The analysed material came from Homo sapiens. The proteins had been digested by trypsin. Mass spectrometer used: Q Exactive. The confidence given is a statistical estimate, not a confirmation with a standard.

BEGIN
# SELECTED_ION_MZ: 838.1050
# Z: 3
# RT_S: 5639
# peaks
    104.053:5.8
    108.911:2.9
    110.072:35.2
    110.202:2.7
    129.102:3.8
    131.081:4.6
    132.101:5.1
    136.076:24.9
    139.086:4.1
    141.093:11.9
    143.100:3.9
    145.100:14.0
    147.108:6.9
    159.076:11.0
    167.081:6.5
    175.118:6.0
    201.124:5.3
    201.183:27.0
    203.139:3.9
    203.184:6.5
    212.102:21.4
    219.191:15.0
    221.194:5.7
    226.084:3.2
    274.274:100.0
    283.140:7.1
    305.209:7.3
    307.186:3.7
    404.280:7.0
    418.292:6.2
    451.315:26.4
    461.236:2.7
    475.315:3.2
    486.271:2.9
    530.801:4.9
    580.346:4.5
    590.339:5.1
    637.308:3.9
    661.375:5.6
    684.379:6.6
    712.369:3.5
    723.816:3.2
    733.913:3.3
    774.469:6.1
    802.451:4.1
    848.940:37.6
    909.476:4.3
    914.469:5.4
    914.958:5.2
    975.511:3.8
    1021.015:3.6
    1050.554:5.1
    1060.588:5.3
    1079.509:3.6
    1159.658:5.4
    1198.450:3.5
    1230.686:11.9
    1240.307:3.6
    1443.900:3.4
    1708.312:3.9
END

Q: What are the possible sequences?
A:
  [iTRAQ8plex]-VADALTNAVAHVDDMPNALSAL	0.99

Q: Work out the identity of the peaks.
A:
- M immonium, 104.053
- H immonium, 110.072
- y1, 132.101
- y2, 203.139
- int(PNA), 283.140
- whole tag, 305.209
- b1, 404.280
- b2, 475.315
- b3, 590.339
- b4, 661.375
- b11++, 684.379
- b12++, 733.913
- b5, 774.469
- b14++, 848.940
- b15++, 914.469
- b8, 1060.588
- b9, 1159.658
- b10, 1230.686

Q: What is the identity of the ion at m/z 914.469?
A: Identity of m/z 914.469: b15++ - the first 15 residues (VADALTNAVAHVDDM), charge 2+.